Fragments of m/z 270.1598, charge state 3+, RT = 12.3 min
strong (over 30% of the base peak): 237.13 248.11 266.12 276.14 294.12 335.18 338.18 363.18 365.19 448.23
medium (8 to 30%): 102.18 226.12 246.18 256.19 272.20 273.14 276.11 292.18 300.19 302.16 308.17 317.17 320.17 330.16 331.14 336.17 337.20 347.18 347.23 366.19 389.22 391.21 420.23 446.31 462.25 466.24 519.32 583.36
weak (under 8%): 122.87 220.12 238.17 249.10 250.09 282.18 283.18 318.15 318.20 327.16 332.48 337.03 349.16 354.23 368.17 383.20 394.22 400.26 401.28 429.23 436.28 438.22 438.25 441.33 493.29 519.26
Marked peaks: b3 = 226.12; y2 = 246.18; b6-H2O 2+ = 273.14; y5 2+ = 292.18; a4 = 335.18; y3 = 347.23; b4 = 363.18; b5 = 462.25; y5 = 583.36
Call: PGAHVTVK
ID confidence: fair, 75%
Precursor neutral mass: 807.458 Da

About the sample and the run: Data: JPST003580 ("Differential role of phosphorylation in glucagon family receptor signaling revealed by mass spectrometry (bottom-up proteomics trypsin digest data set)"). Sample organism: Homo sapiens. Recorded for this sample: strain: FreeStyle 293-F; material: cells; treatment: biotinylated GCGR antagonist; dose: 1 µM; time: 10 min. The peptides result from digestion with trypsin.